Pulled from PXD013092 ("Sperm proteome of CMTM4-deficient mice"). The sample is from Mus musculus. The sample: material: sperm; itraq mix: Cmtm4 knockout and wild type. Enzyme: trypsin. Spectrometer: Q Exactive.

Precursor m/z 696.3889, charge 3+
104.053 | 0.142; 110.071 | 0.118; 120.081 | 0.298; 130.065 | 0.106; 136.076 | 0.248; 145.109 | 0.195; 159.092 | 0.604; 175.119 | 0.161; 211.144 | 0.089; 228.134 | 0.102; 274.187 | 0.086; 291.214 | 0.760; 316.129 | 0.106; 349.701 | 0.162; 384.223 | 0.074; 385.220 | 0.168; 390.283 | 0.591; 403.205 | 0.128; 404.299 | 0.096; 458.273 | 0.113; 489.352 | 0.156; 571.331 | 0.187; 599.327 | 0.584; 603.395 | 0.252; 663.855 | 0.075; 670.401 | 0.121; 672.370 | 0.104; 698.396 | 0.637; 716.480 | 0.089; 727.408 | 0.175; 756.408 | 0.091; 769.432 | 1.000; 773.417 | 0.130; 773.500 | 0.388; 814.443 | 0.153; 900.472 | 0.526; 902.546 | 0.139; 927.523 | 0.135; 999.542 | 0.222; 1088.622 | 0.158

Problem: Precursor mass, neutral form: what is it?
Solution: It is 2086.145 Da, since (m/z − 1.00728) × 3 gives that value.

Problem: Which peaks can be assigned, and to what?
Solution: 291.214: y1, 390.283: y2, 489.352: y3, 603.395: y4, 716.480: y5, 773.500: y6, 902.546: y7, 1088.622: y8, 403.205: b3, 599.327: b5, 698.396: b6, 769.432: b7, 900.472: b8, 999.542: b9, 274.187: y1-NH3, 571.331: a5, 670.401: a6, 228.134: internal LN, 316.129: internal WE, 384.223: internal GLNV, 104.053: imm(M), 159.092: imm(W), 145.109: cleaved tag

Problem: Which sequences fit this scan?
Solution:
  (itraq4)-NSGPVVAMVWEGLNVVK(itraq4) [almost certain]

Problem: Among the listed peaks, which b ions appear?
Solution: b3, b5, b6, b7, b8 and b9.

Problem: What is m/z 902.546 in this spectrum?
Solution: The ion at m/z 902.546 is y7, corresponding to the last 7 residues (EGLNVVK), charge 1+.